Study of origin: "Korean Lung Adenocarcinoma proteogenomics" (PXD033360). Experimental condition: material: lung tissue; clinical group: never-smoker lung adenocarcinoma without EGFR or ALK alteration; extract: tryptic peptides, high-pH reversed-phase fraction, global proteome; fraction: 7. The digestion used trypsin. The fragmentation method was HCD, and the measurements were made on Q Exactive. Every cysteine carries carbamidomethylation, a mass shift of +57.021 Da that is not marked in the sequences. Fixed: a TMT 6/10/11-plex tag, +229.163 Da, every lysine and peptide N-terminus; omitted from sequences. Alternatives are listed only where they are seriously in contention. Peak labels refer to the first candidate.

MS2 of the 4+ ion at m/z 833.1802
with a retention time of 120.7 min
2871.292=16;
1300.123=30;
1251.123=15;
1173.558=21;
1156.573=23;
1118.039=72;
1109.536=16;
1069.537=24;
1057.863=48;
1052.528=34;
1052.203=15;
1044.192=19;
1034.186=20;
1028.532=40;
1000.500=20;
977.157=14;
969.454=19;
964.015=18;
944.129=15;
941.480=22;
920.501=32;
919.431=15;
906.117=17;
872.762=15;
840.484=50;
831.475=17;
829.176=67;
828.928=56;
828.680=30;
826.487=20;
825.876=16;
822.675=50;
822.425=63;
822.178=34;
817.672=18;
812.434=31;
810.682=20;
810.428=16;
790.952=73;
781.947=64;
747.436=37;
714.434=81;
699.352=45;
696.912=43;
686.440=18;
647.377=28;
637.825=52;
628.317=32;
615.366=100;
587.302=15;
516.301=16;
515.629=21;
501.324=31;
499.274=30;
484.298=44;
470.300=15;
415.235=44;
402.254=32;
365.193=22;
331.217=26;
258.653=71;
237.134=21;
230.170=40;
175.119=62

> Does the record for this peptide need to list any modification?
None.

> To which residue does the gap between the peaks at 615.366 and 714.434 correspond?
A difference of 99.068 is observed; it matches valine (V), residue mass 99.068.

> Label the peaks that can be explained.
175.12 y1 +R, 516.30 y4 +GQR, 258.65 y4++, 415.24 y7++ +LAE, 587.30 y10++ +SQE, 637.83 y11++ +T, 825.88 y14++ +CSE, 969.45 y17++ +TSV, 1118.04 y20++ +PTV, 872.76 y23+++ +PRQ, 1000.50 y27+++, 331.22 b1 +T, 402.25 b2 +A, 501.32 b3 +V, 615.37 b4 +N, 714.43 b5 +V, 484.30 b7++ +PR, 647.38 b10++ +QPT, 696.91 b11++ +V, 747.44 b12++ +T, 790.95 b13++ +S, 840.48 b14++ +V, 920.50 b15++ +C, 964.02 b16++ +S, 1028.53 b17++ +E, 1251.12 b21++, 1052.53 b27+++, 499.27 y4-NH3, 628.32 y5-NH3, 699.35 y6-NH3, 812.43 y7-NH3, 941.48 y8-NH3, 1069.54 y9-NH3, 1156.57 y10-NH3, 1173.56 y21-NH3++, 1300.12 y23-NH3++, 781.95 b13-H2O++, 831.48 b14-H2O++, 686.44 a5, 828.68 parent-H2O++++, 828.93 parent-NH3++++, 230.17 cleaved tag, 829.18 parent-NH3++++ M+1

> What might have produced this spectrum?
TAVNVPRQPTVTSVCSETSQELAEGQRR - 0.99

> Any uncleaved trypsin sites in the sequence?
2 in total, after R7 and R27.

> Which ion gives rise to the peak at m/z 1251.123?
At m/z 1251.123 the ion is b21++, which denotes the first 21 residues (TAVNVPRQPTVTSVCSETSQE), charge 2+.

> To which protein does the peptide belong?
PDZ and LIM domain protein 5 (PDLIM5, Q96HC4), residues 199 to 226.